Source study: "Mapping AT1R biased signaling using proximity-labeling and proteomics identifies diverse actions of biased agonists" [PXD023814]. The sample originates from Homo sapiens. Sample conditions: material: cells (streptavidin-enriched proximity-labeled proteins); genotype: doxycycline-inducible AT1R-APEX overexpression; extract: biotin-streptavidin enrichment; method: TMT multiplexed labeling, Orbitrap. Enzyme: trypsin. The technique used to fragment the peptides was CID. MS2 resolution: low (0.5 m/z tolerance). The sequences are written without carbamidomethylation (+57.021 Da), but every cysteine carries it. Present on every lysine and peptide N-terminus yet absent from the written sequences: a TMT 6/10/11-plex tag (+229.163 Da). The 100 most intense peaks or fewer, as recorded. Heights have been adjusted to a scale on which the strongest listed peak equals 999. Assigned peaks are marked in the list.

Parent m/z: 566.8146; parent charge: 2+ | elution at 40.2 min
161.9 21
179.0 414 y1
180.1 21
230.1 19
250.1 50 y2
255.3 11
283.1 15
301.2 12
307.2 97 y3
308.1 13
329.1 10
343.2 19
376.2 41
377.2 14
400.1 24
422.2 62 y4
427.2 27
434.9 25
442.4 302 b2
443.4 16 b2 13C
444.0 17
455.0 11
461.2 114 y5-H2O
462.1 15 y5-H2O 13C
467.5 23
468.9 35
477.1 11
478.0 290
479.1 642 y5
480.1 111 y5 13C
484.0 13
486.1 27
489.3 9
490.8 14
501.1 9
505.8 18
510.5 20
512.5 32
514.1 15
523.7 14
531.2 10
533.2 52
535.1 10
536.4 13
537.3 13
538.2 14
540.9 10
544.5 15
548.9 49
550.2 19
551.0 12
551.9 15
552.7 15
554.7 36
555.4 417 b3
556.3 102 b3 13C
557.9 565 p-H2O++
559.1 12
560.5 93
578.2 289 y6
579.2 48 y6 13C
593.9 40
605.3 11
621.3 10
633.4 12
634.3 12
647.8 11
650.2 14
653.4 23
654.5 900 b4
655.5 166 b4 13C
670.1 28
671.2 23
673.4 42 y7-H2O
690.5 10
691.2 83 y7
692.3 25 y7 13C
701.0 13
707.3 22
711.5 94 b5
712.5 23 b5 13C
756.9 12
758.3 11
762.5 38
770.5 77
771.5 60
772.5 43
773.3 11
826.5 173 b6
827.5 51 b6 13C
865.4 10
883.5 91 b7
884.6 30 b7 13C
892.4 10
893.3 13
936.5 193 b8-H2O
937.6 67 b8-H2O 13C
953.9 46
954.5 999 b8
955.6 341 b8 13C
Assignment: LVIVGDGAC (prob. 0.99)
Mods: only the fixed ones
Calculated mass: 1131.6161 Da
Mass error: -1.3 ppm
Intensity explained: 79%
Order not shown by the fragments: L1-V2